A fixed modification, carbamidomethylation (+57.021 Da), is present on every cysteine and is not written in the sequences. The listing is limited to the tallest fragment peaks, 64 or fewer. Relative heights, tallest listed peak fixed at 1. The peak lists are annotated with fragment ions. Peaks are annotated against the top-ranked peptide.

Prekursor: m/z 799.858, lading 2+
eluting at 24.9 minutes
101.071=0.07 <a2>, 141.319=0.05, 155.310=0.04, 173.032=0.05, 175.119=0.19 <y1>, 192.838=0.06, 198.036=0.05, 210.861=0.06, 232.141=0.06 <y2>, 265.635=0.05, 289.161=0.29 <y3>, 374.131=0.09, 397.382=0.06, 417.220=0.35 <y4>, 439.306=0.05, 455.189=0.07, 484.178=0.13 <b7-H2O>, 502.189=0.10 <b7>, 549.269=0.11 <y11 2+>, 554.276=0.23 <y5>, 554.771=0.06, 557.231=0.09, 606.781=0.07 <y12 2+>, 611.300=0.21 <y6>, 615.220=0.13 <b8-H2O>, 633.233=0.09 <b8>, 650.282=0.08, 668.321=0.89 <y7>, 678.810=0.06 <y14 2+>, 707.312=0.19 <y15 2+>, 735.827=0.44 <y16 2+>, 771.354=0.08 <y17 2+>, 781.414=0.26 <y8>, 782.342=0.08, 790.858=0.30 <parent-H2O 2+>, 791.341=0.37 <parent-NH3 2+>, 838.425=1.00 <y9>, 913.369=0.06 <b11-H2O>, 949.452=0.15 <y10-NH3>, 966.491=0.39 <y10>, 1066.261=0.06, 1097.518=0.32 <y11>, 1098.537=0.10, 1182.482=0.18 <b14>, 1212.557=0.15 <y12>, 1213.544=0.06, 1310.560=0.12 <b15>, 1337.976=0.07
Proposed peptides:
1) GAGGGSDMQGLGGHQGGR: 0.99
PTMs: none; Formula: C61H99N25O24S; Share of listed intensity explained: 85%; Cleavages seen: 16 of 17; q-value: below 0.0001

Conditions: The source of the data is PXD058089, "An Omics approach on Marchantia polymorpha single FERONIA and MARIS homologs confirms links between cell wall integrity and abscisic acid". Origin (species): Marchantia polymorpha. Enzyme: trypsin. Precursors were fragmented using HCD; instrument: Q Exactive Plus.